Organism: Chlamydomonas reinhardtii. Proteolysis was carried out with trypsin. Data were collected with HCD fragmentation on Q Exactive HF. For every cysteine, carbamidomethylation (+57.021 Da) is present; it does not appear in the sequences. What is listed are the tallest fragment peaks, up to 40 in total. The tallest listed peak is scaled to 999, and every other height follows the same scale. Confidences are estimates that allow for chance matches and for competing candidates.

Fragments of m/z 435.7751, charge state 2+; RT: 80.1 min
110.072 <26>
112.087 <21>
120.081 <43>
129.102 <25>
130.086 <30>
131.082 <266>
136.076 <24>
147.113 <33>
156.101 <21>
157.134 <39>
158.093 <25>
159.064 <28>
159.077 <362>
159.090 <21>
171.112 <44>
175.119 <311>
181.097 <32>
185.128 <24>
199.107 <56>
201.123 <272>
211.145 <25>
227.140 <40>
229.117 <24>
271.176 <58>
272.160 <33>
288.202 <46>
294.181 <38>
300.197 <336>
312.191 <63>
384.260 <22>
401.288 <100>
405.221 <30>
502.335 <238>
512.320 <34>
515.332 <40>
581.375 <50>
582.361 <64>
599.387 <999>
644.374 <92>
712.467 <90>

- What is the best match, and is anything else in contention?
  SALPTLLR [99%]

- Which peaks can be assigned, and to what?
  y1 +R = 175.12, y2 +L = 288.20, y3 +L = 401.29, y4 +T = 502.34, y5 +P = 599.39, y5²⁺ = 300.20, y6 +L = 712.47, b2 +SA = 159.08, b3 +L = 272.16, y1-NH3 = 158.09, y2-NH3 = 271.18, y3-NH3 = 384.26, y5-H2O = 581.38, y5-NH3 = 582.36, a2 = 131.08, internal AL-CO = 157.13, internal PT-CO = 171.11, internal PT-H2O = 181.10, internal AL = 185.13, internal PT = 199.11, internal LP = 211.15, internal LPT-H2O = 294.18, internal LPT = 312.19, R-NH3 immonium = 112.09

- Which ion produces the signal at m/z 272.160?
  The peak at m/z 272.160 is assigned to b3, which represents the first 3 residues (SAL), charge 1+.